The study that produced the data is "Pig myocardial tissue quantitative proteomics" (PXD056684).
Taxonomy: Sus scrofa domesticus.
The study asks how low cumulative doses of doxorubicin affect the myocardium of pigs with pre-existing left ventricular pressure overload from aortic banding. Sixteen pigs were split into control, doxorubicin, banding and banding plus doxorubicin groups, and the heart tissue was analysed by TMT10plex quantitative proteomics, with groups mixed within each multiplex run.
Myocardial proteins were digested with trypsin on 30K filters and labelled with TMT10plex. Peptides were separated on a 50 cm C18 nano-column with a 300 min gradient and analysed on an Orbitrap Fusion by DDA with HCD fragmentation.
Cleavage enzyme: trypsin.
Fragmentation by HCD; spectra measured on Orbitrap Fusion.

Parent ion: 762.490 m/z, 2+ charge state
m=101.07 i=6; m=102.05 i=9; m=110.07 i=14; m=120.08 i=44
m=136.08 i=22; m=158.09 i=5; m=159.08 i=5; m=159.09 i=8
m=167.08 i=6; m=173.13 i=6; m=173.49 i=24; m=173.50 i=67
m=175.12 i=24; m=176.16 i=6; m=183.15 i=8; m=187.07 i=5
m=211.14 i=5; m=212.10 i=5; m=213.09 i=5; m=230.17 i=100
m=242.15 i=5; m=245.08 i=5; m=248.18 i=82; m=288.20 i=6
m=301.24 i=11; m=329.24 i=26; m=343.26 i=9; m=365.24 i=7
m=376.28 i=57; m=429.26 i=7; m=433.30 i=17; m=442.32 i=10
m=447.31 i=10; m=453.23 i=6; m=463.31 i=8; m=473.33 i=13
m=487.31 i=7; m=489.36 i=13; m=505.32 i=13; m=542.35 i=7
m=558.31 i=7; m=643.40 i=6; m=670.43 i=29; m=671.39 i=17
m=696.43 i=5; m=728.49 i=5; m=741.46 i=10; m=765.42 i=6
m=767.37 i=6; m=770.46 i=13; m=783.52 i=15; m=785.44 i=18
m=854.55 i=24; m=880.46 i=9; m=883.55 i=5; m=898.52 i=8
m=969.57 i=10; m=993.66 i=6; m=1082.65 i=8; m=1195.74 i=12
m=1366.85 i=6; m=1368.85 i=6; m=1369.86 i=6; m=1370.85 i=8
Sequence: [TMT6plex]-VILDLPLVIGSR
Posterior probability: 99%
Mods: a TMT 6/10/11-plex tag on the N-terminus
Formula: C68[13C]4H127N16[15N]O18
Intensity explained: 31%
Bonds covered: 7 of 11
Neutral mass: 1522.965 Da
Peak annotations: 158.09 is y1-17; 175.12 is y1; 230.17 is intact tag; 301.24 is a1; 329.24 is b1; 442.32 is b2; 670.43 is b4; 741.46 is y7; 783.52 is b5; 854.55 is y8; 969.57 is y9; 993.66 is b7; 1082.65 is y10; 1195.74 is y11